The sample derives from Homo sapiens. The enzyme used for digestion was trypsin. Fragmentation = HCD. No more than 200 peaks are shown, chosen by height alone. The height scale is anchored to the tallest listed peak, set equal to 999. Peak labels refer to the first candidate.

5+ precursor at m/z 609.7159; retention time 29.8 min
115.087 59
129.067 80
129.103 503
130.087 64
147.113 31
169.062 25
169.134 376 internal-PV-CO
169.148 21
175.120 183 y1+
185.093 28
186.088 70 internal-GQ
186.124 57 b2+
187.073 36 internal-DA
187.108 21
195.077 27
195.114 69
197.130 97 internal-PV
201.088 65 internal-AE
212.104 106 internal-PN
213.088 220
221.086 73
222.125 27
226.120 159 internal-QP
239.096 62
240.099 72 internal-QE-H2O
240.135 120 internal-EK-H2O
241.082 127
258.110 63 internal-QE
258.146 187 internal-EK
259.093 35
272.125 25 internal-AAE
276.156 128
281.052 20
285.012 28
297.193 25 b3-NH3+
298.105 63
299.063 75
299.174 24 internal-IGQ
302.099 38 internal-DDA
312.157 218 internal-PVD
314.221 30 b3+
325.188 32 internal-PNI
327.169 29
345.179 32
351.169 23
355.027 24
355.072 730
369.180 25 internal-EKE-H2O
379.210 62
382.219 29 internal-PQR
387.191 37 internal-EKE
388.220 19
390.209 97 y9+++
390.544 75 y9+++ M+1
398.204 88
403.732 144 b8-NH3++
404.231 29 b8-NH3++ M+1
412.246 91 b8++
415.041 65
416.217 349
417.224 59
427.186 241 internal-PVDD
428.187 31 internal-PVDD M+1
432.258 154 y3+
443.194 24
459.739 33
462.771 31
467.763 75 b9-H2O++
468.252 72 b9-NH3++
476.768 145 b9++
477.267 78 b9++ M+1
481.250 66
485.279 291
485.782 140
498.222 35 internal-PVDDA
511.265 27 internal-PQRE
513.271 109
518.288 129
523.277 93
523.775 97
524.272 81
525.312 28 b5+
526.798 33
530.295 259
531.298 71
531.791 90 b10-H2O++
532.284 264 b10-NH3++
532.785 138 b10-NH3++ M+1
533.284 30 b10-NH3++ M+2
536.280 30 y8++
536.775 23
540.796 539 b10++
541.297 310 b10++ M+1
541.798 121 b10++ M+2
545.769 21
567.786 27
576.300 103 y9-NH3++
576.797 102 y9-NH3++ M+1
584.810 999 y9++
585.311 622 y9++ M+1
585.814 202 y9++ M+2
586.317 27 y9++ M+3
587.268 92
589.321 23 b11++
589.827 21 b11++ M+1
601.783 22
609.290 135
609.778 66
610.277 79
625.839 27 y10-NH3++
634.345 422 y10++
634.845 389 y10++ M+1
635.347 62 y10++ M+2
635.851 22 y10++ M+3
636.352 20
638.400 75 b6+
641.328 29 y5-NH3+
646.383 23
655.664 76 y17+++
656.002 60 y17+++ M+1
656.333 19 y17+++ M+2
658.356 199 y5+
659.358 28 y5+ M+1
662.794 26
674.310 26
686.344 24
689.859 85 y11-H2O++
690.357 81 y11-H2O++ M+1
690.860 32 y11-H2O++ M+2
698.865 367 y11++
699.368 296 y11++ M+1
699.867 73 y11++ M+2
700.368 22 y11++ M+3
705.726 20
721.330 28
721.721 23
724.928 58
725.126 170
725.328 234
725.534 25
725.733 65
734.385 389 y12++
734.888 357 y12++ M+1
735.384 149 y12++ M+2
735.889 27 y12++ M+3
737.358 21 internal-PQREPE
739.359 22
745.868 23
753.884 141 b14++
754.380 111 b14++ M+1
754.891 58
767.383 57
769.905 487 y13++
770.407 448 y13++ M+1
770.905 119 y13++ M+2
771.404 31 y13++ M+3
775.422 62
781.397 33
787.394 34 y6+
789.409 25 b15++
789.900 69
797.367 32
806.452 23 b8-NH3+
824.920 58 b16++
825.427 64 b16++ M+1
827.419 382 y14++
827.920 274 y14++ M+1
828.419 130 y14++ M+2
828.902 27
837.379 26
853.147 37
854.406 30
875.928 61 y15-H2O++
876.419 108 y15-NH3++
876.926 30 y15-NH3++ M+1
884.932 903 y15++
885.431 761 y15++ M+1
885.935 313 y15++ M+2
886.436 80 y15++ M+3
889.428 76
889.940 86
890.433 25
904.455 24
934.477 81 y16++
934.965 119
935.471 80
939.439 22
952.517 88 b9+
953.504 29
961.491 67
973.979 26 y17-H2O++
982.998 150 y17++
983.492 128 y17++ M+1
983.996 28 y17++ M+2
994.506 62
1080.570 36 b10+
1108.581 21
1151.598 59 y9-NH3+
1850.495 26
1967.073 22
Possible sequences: {"KGKPNIGQEQPVDDAAEVPQREPEKER": "99%"}
Modifications: none
Bonds covered: 20 of 26
Protein match: Protein OS-9 (OS9, Q13438)
Position in protein: 378-404
Protein's organism: Homo sapiens